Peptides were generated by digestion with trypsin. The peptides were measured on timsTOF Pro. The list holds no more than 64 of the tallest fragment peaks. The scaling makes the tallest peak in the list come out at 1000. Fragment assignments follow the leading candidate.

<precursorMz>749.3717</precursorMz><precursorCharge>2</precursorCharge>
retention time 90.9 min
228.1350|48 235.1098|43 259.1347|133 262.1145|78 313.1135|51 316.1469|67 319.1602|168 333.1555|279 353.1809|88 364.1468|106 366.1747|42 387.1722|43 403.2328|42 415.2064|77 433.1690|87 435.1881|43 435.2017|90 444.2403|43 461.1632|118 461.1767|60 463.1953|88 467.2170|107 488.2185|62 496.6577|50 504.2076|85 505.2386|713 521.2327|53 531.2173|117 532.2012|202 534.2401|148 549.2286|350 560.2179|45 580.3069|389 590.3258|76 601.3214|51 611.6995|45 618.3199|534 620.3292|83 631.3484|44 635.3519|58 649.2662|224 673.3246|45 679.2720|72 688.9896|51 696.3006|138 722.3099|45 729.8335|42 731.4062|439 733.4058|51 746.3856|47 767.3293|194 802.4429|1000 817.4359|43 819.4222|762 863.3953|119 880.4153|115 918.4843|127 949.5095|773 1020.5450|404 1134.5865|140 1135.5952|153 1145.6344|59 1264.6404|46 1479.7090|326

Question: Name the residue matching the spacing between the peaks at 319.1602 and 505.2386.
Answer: Taking the difference yields 186.0784, in agreement with tryptophan (W), residue mass 186.0793.

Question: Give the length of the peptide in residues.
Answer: 13 residues in total.

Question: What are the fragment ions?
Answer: 319.1602 y3 | 505.2386 y4 | 618.3199 y5 | 731.4062 y6 | 802.4429 y7 | 949.5095 y8 | 1020.5450 y9 | 1134.5865 y10 | 364.1468 b3 | 549.2286 b5 | 696.3006 b6 | 767.3293 b7 | 880.4153 b8 | 1264.6404 y11-NH3 | 461.1632 b4-NH3 | 531.2173 b5-H2O | 532.2012 b5-NH3 | 679.2720 b6-NH3 | 863.3953 b8-NH3 | 521.2327 a5 | 333.1555 int(FNA) | 403.2328 int(AFAL) | 1135.5952 y10+i

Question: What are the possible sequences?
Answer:
* TDFNAFALIWDGK (confidence 99%)